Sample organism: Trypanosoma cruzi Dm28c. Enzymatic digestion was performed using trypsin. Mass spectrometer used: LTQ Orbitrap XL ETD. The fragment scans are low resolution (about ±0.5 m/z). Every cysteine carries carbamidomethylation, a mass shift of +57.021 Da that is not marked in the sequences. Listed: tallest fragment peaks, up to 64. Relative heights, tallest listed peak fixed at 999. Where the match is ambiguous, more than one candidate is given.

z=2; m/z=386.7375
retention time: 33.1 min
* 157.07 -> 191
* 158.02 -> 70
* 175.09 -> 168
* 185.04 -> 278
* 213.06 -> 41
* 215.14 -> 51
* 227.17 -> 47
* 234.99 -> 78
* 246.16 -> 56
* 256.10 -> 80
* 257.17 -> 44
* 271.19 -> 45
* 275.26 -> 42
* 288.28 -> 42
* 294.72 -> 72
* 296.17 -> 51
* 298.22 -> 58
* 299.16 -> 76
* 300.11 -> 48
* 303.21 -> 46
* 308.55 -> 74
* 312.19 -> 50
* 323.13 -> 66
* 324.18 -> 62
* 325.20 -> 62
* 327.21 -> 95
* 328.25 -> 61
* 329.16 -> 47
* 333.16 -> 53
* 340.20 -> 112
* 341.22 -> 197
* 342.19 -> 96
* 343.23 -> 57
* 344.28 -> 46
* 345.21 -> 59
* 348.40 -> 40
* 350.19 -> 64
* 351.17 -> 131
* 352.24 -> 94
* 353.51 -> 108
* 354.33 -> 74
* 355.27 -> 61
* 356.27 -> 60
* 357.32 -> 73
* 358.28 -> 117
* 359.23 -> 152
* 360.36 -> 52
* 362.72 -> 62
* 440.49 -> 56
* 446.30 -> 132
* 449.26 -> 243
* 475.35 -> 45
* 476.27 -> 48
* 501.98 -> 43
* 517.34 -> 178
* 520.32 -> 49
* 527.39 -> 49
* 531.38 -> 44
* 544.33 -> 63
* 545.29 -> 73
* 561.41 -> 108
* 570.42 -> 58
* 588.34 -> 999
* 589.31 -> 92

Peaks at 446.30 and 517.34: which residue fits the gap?
A gap of 71.04 fits alanine (A), residue mass 71.04.

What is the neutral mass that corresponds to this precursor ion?
A neutral mass of 771.460 Da follows from (m/z − 1.00728) × 2.

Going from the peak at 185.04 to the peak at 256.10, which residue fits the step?
gap=71.06; residue=alanine (A); residue mass=71.04

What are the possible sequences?
AIAASLAR (0.99)

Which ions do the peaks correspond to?
157.07 is y1-H2O or a2, 175.09 is y1, 185.04 is b2, 246.16 is y2, 256.10 is b3, 327.21 is b4, 341.22 is y3-H2O, 351.17 is y7++, 359.23 is y3, 360.36 is y3 iso1, 446.30 is y4, 517.34 is y5, 527.39 is b6, 588.34 is y6, 589.31 is y6 iso1

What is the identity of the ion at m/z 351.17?
m/z 351.17, ion y7++, the last 7 residues (IAASLAR), charge 2+.

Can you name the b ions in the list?
b2, b3, b4 and b6.

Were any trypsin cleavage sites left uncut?
No site was missed.